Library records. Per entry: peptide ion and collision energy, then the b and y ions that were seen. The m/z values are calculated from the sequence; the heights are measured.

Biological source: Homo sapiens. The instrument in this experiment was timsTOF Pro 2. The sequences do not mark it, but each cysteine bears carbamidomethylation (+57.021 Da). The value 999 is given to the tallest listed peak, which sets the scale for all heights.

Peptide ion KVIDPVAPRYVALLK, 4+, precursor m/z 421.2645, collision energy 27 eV
341.25|366 [b3]
373.28|262 [y3]
444.32|542 [y4]
456.28|999 [b4]
480.31|488 [y8²⁺]
515.82|511 [y9²⁺]
543.39|420 [y5]
553.33|411 [b5]
565.36|700 [y10²⁺]
613.88|457 [y11²⁺]
652.40|312 [b6]
706.45|244 [y6]
959.60|366 [y8]

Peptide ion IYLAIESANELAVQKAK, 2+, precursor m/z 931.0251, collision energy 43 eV
277.15|465 [b2]
390.24|640 [b3]
461.28|755 [b4]
474.30|618 [y4]
574.36|801 [b5]
644.41|999 [y6]
703.40|717 [b6]
790.43|503 [b7]
886.54|648 [y8]
975.51|694 [b9]
1000.58|458 [y9]
1104.56|450 [b10]
1158.65|648 [y11]
1287.69|244 [y12]
1288.68|359 [b12]
1471.81|351 [y14]

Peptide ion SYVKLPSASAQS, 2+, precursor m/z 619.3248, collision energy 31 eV
305.15|309 [y3]
350.17|719 [b3]
591.35|539 [b5]
647.30|999 [y7]
688.40|618 [b6]
760.38|690 [y8]
775.43|331 [b7]
846.47|518 [b8]
888.48|424 [y9]
933.50|633 [b9]
987.55|719 [y10]
1004.54|510 [b10]
1132.60|65 [b11]

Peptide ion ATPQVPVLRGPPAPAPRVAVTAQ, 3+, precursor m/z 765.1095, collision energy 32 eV
398.20|113 [b4]
481.79|292 [b9²⁺]
497.27|580 [b5]
505.29|419 [y10²⁺]
594.32|250 [b6]
637.86|475 [y13²⁺]
693.39|257 [b7]
744.43|91 [y15²⁺]
899.03|999 [y18²⁺]
948.56|348 [y19²⁺]
962.58|250 [b9]
988.08|236 [b20²⁺]
1009.58|281 [y10]
1012.59|595 [y20²⁺]
1019.60|278 [b10]
1038.61|162 [b21²⁺]
1061.12|313 [y21²⁺]
1074.13|218 [b22²⁺]
1080.62|208 [y11]
1331.74|186 [y14]

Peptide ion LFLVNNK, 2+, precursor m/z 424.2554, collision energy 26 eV
261.16|223 [y2]
261.16|164 [b2]
374.24|65 [b3]
375.20|505 [y3]
474.27|325 [y4]
587.35|685 [y5]
587.36|999 [b5]
734.42|254 [y6]